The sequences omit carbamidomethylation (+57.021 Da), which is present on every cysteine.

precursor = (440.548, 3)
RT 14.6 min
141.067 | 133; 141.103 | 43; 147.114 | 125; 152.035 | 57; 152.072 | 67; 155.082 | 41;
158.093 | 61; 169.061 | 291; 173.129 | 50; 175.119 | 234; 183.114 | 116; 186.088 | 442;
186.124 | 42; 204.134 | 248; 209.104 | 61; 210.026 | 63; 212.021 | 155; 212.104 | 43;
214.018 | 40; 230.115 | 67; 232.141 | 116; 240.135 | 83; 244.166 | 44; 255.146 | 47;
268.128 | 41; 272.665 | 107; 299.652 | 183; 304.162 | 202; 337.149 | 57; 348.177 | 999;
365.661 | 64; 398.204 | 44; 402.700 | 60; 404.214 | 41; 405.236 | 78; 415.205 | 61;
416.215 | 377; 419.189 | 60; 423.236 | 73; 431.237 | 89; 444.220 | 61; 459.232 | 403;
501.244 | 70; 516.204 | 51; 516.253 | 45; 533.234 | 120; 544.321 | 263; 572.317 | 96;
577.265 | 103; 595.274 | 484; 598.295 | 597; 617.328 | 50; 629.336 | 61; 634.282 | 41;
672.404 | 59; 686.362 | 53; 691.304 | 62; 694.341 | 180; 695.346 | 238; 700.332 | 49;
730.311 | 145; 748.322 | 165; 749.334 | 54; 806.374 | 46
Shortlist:
- SRGTGIGGTNDER - confident, 99%
Modifications: none
Share of listed intensity explained: 26%
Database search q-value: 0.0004
Species: Chlamydomonas reinhardtii
Residues whose order the peaks leave open: S1-G5
Peak labels: 175.119 y1 +R; 304.162 y2 +E; 419.189 y3 +D; 533.234 y4 +N; 634.282 y5 +T; 691.304 y6 +G; 748.322 y7 +G; 459.232 b5; 572.317 b6 +I; 629.336 b7 +G; 686.362 b8 +G; 158.093 y1-NH3; 516.204 y4-NH3; 337.149 y6-H2O++; 730.311 y7-H2O; 365.661 y7-H2O++; 501.244 y10-H2O++; 431.237 a5; 544.321 a6

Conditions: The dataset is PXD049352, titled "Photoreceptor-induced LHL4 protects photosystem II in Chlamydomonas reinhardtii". The sample analysed here came from Chlamydomonas reinhardtii. The study examines how the LHC-like protein LHL4, induced by UV-B and blue light photoreceptor signalling in Chlamydomonas reinhardtii, protects photosystem II under light stress. Crosslinking mass spectrometry was applied to LHL4-containing blue native gel bands from thylakoids to map its interaction with monomeric photosystem II core complexes. Cleaved with trypsin. Data were collected on Orbitrap Exploris 480.